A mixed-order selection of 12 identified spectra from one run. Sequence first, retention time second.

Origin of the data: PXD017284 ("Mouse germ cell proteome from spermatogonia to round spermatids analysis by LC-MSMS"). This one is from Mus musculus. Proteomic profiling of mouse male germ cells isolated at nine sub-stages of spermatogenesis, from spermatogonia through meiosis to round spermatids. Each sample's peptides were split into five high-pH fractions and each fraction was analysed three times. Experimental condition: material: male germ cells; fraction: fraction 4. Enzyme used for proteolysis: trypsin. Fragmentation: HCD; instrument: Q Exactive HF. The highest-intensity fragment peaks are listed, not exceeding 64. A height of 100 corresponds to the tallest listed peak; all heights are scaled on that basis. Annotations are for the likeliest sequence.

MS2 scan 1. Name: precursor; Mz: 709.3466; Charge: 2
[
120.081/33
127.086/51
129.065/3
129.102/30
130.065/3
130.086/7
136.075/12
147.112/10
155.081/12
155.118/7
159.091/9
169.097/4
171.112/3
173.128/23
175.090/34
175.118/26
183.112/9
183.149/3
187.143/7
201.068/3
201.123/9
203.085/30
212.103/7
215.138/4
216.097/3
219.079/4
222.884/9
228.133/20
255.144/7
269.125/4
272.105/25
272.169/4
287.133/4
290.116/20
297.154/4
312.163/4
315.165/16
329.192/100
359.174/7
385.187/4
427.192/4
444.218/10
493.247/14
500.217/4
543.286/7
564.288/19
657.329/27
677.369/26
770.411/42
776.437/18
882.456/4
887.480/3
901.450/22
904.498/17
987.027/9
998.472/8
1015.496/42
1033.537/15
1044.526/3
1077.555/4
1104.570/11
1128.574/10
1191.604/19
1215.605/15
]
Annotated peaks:
internal-GP-28 127.086
internal-GP 155.081
internal-SL-28 173.128
a2 175.090
y1 175.118
internal-SL-18 183.112
internal-MS-18 201.068
internal-SL 201.123
b2 203.085
internal-MS 219.079
y2-17 255.144
b3-18 272.105
y2 272.169
b3 290.116
y3-17 312.163
y3 329.192
internal-LNM 359.174
b4-18 385.187
y4-17 427.192
y4 444.218
b5-17 500.217
y5 543.286
y6 657.329
y7 770.411
y8 901.450
y9-17 998.472
y9 1015.496
y10 1128.574
y11 1215.605
Candidate: AMSLNMLNVDGPR (99%)
Probably co-isolated: GAVSAEQVIAGFNR, 2+, precursor 709.87. Ions: b2 129.065, b3 228.133, b4 315.165, y4 493.247, y5 564.288, y6 677.369, y7 776.437, y8 904.498, y9 1033.537, y10 1104.570, y11 1191.604
RT (min): 65.9

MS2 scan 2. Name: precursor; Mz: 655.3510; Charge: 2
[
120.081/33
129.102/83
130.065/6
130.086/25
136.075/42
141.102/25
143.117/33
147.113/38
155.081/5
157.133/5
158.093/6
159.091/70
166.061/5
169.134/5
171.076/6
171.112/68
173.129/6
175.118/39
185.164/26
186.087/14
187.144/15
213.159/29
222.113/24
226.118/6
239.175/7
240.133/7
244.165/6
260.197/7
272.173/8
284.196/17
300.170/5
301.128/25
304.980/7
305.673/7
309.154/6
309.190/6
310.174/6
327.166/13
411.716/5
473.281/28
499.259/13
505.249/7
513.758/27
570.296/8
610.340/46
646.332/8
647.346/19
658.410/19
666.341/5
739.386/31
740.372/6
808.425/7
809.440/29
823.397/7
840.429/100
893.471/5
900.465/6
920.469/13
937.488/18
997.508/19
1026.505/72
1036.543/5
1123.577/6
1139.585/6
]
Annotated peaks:
a2 143.117
y1-17 158.093
immonium W 159.091
b2 171.112
y1 175.118
internal-GQ 186.087
internal-LW-28 272.173
b3 284.196
internal-LW 300.170
y5^2+ 305.673
y7-18^2+ 411.716
y4 473.281
y8-17^2+ 505.249
y8^2+ 513.758
y9^2+ 570.296
y5 610.340
y6 739.386
y7-17 823.397
y7 840.429
y8 1026.505
y9 1139.585
Candidate: VALWTEHGQLR (99%)
RT (min): 45.1

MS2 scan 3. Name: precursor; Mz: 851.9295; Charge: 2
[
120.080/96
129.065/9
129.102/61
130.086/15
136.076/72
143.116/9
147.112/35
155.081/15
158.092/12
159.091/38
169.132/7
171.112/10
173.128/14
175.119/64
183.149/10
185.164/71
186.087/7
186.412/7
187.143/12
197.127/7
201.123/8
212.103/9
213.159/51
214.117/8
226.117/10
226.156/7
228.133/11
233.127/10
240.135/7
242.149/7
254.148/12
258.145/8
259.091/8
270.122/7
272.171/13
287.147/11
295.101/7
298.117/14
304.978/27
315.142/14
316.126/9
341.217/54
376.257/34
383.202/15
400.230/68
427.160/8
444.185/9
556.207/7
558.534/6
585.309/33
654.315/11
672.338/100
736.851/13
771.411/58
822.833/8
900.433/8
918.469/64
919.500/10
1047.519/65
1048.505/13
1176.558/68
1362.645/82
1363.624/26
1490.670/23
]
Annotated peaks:
immonium F 120.080
y1-17 158.092
immonium W 159.091
y1 175.119
a2 185.164
internal-GQ 186.087
b2 213.159
internal-QP 226.117
internal-VQ 228.133
internal-EE 259.091
internal-QW-28 287.147
internal-WE-18 298.117
internal-QW 315.142
internal-WE 316.126
b3 341.217
y3-17 383.202
y3 400.230
internal-QWE 444.185
y5 585.309
y6 672.338
y12-18^2+ 736.851
y7 771.411
y8 918.469
y9 1047.519
y10 1176.558
y11 1362.645
Candidate: LVQWEEFVSGQPQR (99%)
RT (min): 72.3

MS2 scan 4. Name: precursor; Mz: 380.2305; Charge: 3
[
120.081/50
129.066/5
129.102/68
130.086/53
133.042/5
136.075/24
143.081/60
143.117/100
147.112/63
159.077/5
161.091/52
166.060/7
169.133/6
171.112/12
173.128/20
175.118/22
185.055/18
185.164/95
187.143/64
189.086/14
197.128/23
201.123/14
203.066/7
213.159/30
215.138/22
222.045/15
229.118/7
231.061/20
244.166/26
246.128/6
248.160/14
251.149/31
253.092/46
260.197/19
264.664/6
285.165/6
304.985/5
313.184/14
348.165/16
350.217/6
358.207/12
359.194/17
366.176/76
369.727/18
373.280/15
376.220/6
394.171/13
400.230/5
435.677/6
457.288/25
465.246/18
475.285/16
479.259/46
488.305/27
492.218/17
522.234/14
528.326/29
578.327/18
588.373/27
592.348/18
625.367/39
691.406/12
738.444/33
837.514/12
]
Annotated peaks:
y1-18 129.102
y1-17 130.086
y1 147.112
a2 161.091
y3^2+ 187.143
b2 189.086
y2 260.197
y5^2+ 313.184
internal-VLH 350.217
internal-LHD 366.176
y6^2+ 369.727
y3 373.280
internal-VLHD 465.246
internal-LHDL 479.259
y4 488.305
y5 625.367
y6 738.444
y7 837.514
Candidate: STLVLHDLLK (99%)
RT (min): 58.6

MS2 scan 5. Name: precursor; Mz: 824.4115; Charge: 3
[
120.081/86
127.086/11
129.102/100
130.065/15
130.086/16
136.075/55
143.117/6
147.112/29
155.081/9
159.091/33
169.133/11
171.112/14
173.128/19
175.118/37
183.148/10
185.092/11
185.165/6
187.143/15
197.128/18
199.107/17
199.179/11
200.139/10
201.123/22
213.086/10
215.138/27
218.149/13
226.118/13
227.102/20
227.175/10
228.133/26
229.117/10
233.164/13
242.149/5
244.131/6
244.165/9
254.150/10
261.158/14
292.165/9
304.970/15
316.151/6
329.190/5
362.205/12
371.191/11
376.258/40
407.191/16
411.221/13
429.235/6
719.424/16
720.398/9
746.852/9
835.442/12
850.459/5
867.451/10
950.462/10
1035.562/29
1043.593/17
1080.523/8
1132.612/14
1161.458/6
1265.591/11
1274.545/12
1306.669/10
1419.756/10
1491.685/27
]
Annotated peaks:
immonium F 120.081
y1-18 129.102
y1-17 130.086
immonium Y 136.075
y1 147.112
immonium W 159.091
y2-18 200.139
y2-17 201.123
y2 218.149
b2 292.165
internal-DVT 316.151
internal-TLF 362.205
b3 407.191
internal-DVTL 429.235
y7 835.442
b7 867.451
y8 950.462
y10 1265.591
y12 1491.685
Candidate: YKDVTLFLPEWEDGHFYLAK (99%)
RT (min): 79.4

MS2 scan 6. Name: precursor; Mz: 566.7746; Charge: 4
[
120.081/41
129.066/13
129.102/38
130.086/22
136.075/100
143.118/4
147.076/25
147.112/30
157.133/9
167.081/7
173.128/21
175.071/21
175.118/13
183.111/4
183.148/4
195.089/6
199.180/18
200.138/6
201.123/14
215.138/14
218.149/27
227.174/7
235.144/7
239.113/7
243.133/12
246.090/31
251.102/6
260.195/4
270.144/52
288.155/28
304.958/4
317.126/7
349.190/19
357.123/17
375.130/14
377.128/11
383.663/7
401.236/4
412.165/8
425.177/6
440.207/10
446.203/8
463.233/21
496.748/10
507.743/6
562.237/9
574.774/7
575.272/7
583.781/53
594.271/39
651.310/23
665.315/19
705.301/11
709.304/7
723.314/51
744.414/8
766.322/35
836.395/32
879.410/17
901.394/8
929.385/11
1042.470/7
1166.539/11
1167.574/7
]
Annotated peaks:
immonium F 120.081
y1-18 129.102
y1-17 130.086
immonium Y 136.075
a2 147.076
y1 147.112
b2 175.071
internal-LL-28 199.180
y2-18 200.138
y2-17 201.123
internal-LE-28 215.138
y2 218.149
internal-LL 227.174
internal-HT 239.113
internal-LE 243.133
internal-MN 246.090
b3-18 270.144
b3 288.155
internal-NMA 317.126
y3 349.190
internal-EMN-18 357.123
internal-EMN 375.130
internal-MNM 377.128
b4 401.236
internal-THAD 425.177
y4-17 446.203
y4 463.233
b11-18^2+ 574.774
b11-18^2+ isotope 575.272
b11^2+ 583.781
y5 594.271
b12^2+ 665.315
y6-18 705.301
y6 723.314
y7 836.395
Candidate: SSLLGFHTHADYVLEMNMAK (99%)
RT (min): 69.3

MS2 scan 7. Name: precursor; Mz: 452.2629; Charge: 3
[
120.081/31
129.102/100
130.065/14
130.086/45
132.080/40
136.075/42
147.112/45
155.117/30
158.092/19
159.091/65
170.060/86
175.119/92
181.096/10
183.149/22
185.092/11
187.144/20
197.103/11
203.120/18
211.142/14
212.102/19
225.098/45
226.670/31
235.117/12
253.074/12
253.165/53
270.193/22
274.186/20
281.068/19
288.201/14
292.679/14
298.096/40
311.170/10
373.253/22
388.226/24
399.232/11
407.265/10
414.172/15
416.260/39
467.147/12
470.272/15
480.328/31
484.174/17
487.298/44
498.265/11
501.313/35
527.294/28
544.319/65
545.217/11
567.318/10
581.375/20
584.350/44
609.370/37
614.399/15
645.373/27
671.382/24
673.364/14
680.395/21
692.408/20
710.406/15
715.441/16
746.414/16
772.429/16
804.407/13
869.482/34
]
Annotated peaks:
y1-17 158.092
y1 175.119
b2-17 253.165
b2 270.193
y2 288.201
y3-17 399.232
y3 416.260
b8^2+ 470.272
b4 480.328
y4-17 527.294
y4 544.319
a5 581.375
b5 609.370
y5 645.373
b6-18 692.408
y6 746.414
Candidate: IRPLETTQQIR (99%)
RT (min): 31.5

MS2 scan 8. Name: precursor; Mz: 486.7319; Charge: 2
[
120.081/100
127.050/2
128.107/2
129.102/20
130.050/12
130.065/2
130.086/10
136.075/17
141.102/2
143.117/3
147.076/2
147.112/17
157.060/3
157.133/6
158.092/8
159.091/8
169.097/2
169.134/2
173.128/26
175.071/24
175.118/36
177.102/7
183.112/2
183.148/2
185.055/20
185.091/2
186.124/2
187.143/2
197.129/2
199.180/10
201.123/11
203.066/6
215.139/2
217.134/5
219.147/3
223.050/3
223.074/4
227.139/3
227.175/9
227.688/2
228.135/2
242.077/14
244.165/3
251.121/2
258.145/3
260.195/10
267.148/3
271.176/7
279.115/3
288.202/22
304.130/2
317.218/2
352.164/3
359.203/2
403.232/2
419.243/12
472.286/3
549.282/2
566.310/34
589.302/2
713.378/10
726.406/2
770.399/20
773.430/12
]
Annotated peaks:
immonium F 120.081
y1-17 158.092
a2 175.071
y1 175.118
b2-18 185.055
b2 203.066
b3-18 242.077
internal-FM-28 251.121
y2-17 271.176
internal-FM 279.115
y2 288.202
internal-GFF 352.164
y3 419.243
y4-17 549.282
y4 566.310
y5 713.378
y6 770.399
Candidate: DSGFFMLR (99%)
RT (min): 72.6

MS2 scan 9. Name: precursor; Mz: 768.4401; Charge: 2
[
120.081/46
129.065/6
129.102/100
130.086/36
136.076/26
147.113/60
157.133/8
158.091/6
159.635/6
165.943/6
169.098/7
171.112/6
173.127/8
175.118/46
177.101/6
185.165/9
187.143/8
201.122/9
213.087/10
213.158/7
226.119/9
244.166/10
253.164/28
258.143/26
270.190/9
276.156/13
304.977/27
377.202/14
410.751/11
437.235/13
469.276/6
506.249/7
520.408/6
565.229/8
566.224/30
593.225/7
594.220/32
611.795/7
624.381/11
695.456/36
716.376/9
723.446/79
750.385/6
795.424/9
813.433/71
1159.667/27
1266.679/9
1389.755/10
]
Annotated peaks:
y1-18 129.102
y1-17 130.086
y1 147.113
internal-SL-28 173.127
internal-LV-28 185.165
internal-SL 201.122
internal-LV 213.158
b2-17 253.164
y2-18 258.143
b2 270.190
y2 276.156
y3 377.202
b8^2+ 410.751
internal-PPLE 437.235
y4 506.249
b6 624.381
a7 695.456
y6 716.376
b7 723.446
y7-18 795.424
y7 813.433
b11 1159.667
y12 1266.679
b13 1389.755
Candidate: LRPGSLVPPLETEK (99%)
RT (min): 51.3

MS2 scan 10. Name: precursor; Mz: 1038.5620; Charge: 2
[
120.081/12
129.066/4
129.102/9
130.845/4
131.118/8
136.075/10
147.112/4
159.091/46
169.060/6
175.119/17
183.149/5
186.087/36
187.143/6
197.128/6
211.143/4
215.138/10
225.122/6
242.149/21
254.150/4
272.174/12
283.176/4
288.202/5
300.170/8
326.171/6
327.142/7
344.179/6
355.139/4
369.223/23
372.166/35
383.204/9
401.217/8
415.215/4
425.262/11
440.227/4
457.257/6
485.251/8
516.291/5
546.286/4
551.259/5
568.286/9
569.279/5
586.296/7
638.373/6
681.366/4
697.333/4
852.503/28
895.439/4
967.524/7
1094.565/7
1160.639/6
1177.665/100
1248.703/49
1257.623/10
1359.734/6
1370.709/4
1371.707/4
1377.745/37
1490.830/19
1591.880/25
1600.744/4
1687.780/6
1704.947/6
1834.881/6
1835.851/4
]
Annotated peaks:
immonium W 159.091
b2-17 169.060
y1 175.119
internal-PL-28 183.149
b2 186.087
internal-LT-28 187.143
internal-LT-18 197.128
internal-PL 211.143
internal-LT 215.138
internal-WL-28 272.174
y2 288.202
internal-WL 300.170
internal-PLD 326.171
internal-TLE 344.179
b3-17 355.139
b3 372.166
internal-WLT-18 383.204
internal-WLT 401.217
internal-TLEA 415.215
y3 425.262
a4 457.257
b4 485.251
b5-18 568.286
b5 586.296
y5 638.373
b6-18 681.366
y7 852.503
y8 967.524
y10-17 1160.639
y10 1177.665
y11 1248.703
y12-18 1359.734
y12 1377.745
y13 1490.830
y14 1591.880
y15 1704.947
Candidate: GQWLTLEAPLDTINVHLR (99%)
RT (min): 80.2

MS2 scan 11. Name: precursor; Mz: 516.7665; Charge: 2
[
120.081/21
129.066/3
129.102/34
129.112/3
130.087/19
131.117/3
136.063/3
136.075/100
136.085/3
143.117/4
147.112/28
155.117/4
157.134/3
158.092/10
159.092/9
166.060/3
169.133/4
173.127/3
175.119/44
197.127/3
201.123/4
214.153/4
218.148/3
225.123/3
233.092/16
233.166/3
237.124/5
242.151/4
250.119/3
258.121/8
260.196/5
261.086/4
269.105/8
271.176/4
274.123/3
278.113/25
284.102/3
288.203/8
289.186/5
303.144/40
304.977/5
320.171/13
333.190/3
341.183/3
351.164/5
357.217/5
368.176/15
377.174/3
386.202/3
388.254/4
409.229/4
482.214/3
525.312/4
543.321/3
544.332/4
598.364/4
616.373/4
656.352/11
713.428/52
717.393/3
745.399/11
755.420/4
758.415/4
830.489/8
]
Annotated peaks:
y1-18 129.102
y1-17 130.087
immonium Y 136.075
y1 147.112
y2-17 201.123
y2 218.148
internal-VAA 242.151
a2 250.119
b2-17 261.086
y3-18 271.176
b2 278.113
y3 289.186
y6-17^2+ 320.171
internal-VMH 368.176
y4 388.254
internal-NVMH 482.214
y5 525.312
y6 656.352
y7 755.420
Candidate: YNVMHVAAK (99%)
RT (min): 25.5

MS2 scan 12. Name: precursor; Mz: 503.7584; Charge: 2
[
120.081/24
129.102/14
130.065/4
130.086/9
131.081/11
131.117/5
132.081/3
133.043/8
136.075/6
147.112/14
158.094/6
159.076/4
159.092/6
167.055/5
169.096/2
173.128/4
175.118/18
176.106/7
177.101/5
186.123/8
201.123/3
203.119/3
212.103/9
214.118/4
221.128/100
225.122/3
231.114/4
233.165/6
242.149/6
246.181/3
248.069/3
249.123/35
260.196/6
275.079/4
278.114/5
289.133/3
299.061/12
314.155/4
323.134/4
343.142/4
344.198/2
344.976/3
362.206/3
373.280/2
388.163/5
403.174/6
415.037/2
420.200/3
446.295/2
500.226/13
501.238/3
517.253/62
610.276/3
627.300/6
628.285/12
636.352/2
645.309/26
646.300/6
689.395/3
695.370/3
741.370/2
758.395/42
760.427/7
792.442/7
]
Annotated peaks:
immonium F 120.081
y1-17 158.094
y1 175.118
internal-PN 212.103
a2 221.128
b2-18 231.114
internal-IQ 242.149
b2 249.123
y2-17 289.133
internal-PNM 343.142
b3-18 344.198
b3 362.206
y3-17 403.174
y3 420.200
y4-17 500.226
y4 517.253
y5-17 628.285
y5 645.309
y6-17 741.370
y6 758.395
Candidate: TFIQPNMR (99%)
RT (min): 39.1